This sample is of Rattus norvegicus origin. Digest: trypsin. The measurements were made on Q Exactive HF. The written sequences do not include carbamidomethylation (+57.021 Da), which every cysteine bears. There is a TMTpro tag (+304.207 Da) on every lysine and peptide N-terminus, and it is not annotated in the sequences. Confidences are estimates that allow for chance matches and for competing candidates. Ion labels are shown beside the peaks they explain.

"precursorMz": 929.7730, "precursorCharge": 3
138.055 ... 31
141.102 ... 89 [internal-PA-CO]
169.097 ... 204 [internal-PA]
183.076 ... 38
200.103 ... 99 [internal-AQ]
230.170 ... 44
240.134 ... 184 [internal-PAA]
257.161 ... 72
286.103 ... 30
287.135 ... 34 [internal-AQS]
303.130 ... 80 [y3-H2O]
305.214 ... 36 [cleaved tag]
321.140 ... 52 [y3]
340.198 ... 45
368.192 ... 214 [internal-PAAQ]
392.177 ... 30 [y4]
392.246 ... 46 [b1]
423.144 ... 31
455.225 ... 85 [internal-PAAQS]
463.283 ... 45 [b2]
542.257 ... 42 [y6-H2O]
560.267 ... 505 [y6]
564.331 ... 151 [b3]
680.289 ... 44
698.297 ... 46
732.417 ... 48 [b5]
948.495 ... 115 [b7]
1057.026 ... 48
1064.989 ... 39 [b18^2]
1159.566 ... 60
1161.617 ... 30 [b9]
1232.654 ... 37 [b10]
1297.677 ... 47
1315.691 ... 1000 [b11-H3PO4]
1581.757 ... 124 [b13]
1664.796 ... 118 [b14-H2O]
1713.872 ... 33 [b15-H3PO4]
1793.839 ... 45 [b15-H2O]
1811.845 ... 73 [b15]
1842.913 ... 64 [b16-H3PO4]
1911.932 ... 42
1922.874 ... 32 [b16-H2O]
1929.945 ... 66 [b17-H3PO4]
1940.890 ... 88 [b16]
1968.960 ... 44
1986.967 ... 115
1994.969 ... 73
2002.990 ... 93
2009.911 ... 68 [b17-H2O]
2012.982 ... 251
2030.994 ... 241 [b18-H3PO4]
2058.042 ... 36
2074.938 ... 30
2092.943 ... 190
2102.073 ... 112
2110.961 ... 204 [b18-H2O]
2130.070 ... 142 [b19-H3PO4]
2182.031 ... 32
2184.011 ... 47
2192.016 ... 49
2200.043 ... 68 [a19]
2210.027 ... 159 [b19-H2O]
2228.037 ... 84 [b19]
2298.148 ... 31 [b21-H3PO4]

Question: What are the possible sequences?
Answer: SATPATDGRAT[+79.9663]PATEESTVPAAQSS
Confidence: 0.98
Other contenders: none

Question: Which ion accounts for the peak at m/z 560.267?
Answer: m/z 560.267 represents y6, namely the last 6 residues (PAAQSS), charge 1+.

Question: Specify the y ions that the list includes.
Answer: y3, y4 and y6.